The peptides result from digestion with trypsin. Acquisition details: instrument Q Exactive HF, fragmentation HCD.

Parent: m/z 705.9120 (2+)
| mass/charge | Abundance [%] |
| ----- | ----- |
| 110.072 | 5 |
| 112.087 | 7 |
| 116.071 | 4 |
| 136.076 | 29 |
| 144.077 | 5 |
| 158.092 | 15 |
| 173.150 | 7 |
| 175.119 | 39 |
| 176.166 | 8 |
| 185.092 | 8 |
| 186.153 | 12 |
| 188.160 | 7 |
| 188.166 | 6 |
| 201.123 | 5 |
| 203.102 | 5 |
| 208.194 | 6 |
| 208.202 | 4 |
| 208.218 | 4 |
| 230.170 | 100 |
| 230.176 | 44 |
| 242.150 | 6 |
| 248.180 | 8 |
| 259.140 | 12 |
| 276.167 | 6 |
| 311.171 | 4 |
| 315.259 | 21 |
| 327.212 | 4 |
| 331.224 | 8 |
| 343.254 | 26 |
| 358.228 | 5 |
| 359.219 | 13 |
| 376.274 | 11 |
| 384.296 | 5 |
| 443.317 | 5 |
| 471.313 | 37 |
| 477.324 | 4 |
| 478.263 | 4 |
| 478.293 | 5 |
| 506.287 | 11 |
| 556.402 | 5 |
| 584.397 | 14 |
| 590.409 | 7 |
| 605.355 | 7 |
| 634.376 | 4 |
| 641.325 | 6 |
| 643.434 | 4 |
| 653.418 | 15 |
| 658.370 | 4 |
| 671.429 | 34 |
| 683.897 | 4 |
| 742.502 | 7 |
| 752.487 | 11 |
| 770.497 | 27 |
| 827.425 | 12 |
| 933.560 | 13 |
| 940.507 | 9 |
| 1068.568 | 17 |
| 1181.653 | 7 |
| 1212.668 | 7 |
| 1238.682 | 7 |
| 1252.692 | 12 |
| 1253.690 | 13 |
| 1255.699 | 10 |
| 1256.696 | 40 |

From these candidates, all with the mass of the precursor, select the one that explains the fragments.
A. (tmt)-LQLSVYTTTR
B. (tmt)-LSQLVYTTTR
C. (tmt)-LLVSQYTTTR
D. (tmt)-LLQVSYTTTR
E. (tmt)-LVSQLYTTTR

Option A: (tmt)-LQLSVYTTTR.

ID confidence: near certain, 99%
What each peak is: y(1) at 175.12 | y(2) at 276.17 | y(4) at 478.26 | y(5) at 641.33 | y(7) at 827.43 | y(8) at 940.51 | y(9) at 1068.57 | b(1) at 343.25 | b(2) at 471.31 | b(3) at 584.40 | b(4) at 671.43 | b(5) at 770.50 | b(6) at 933.56 | y(1)-NH3 at 158.09 | y(2)-NH3 at 259.14 | b(4)-H2O at 653.42 | b(5)-H2O at 752.49 | a(1) at 315.26 | a(2) at 443.32 | a(3) at 556.40 | a(4) at 643.43 | a(5) at 742.50 | TT-H2O internal at 185.09 | LS internal at 201.12 | TT internal at 203.10 | QL internal at 242.15 | Imm-R-NH3 at 112.09 | Imm-Y at 136.08 | tag ion at 230.17